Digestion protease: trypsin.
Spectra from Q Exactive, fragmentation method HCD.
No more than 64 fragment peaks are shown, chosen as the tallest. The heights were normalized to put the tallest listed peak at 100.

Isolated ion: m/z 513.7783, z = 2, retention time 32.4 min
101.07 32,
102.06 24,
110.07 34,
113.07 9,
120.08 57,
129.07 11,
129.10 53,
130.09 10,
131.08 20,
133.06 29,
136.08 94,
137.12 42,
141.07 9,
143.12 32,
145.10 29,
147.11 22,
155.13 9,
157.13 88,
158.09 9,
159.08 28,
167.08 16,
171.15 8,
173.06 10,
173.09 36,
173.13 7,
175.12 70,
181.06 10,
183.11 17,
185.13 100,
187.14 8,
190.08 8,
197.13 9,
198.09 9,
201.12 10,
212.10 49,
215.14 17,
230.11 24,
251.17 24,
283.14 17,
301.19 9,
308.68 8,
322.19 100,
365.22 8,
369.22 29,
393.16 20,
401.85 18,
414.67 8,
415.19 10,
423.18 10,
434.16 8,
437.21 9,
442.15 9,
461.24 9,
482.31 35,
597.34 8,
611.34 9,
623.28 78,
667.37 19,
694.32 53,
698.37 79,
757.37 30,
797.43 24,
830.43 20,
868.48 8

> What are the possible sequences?
ASAVSELSPR[Label:13C(6)15N(4)], confident, 99%

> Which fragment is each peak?
  102.06 imm. E
  131.08 a2
  141.07 b2-H2O
  159.08 b2
  185.13 y1
  212.10 b3-H2O
  230.11 b3
  611.34 y5
  698.37 y6
  868.48 y8